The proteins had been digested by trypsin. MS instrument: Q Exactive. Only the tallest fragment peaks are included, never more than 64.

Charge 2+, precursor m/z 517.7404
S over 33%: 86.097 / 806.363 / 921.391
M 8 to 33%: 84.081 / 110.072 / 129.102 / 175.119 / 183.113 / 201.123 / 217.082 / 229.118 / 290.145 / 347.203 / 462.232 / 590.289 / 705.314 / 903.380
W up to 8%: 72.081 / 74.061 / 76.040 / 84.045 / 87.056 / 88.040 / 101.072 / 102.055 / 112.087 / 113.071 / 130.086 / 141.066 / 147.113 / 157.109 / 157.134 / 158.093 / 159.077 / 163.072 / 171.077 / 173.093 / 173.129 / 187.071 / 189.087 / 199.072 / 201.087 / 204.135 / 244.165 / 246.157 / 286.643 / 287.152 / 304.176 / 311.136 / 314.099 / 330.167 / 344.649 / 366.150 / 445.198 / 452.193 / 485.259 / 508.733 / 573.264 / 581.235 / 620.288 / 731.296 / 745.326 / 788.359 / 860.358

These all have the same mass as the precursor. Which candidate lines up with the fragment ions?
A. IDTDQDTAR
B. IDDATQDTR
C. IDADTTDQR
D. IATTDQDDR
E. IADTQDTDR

Candidate A, IDTDQDTAR. b and y ions matched: 12 for A, 6 for B, 6 for C, 5 for D and 5 for E.

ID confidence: 0.99
Fragment matches: 86.097 [imm L/I], 806.363 [y7], 921.391 [y8], 229.118 [b2], 590.289 [y5], 201.123 [a2], 705.314 [y6], 175.119 [y1], 347.203 [y3], 903.380 [y8-H2O], 462.232 [y4], 217.082 [int. DT], 452.193 [y8-H2O(2+)], 84.045 [imm Q-NH3], 74.061 [imm T], 101.072 [imm Q], 189.087 [int. DT-CO], 573.264 [y5-NH3], 286.643 [y5-H2O(2+)], 246.157 [y2], 508.733 [parent-H2O(2+)], 199.072 [int. DT-H2O], 112.087 [imm R-NH3], 88.040 [imm D], 788.359 [y7-H2O], 445.198 [b4], 330.167 [b3], 158.093 [y1-NH3], 173.093 [int. TA], 860.358 [b8], 344.649 [y6-NH3(2+)], 157.109 [y1-H2O]